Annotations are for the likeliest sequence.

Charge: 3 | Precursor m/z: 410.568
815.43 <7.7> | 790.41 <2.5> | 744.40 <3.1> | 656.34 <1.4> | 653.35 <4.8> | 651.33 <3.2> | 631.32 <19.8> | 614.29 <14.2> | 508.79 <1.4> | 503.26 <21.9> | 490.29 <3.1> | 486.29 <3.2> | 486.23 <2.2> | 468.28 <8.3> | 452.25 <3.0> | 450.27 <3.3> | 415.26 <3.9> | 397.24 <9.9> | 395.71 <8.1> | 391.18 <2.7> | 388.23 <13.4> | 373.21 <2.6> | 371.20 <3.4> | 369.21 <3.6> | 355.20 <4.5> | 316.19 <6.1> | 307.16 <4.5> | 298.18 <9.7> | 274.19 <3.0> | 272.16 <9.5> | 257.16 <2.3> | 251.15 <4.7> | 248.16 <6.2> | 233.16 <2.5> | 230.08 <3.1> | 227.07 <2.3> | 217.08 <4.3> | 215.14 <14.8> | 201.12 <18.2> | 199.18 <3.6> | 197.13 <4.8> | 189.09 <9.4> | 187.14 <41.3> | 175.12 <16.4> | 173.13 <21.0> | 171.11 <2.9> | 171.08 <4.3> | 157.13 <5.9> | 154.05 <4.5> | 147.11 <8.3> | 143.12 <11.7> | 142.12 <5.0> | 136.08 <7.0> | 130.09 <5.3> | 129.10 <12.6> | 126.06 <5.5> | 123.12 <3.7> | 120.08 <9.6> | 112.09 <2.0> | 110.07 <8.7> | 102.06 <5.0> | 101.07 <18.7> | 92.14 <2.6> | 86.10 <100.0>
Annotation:
m/z 175.12: y1 +R
m/z 274.19: y2 +V
m/z 388.23: y3 +N
m/z 503.26: y4 +D
m/z 631.32: y5 +Q
m/z 744.40: y6 +I
m/z 815.43: y7 +A
m/z 215.14: b2 +TI
m/z 316.19: b3 +T
m/z 415.26: b4 +V
m/z 486.29: b5 +A
m/z 257.16: y2-NH3
m/z 371.20: y3-NH3
m/z 486.23: y4-NH3
m/z 614.29: y5-NH3
m/z 307.16: y5-H2O++
m/z 197.13: b2-H2O
m/z 298.18: b3-H2O
m/z 397.24: b4-H2O
m/z 468.28: b5-H2O
m/z 187.14: a2
m/z 143.12: internal VA-CO
m/z 171.11: internal VA
m/z 173.13: internal TV-CO
m/z 201.12: internal TV
m/z 230.08: internal DN
m/z 272.16: internal TVA
m/z 86.10: L/I immonium
m/z 101.07: Q immonium
m/z 112.09: R-NH3 immonium
Candidate sequences: {"TITVAIQDNVR": "99%"}
PTMs: none | Formula: C52H92N16O18 | Calculated monoisotopic mass: 1228.6776 Da | Intensity explained: 71% | Bonds covered: 9 of 10 | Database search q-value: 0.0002 | Precursor neutral mass: 1228.682 Da | Stretches of unproven order: T1-I2

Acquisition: The sample was taken from Roseburia intestinalis L1-82. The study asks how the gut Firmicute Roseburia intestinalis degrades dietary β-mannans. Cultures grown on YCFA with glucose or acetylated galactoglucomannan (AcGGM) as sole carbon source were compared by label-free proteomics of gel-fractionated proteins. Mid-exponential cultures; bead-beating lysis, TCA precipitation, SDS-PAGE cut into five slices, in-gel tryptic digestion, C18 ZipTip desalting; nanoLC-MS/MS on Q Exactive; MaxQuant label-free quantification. Digestion of the proteins employed trypsin. The fragmentation method was HCD, and the measurements were made on Q Exactive.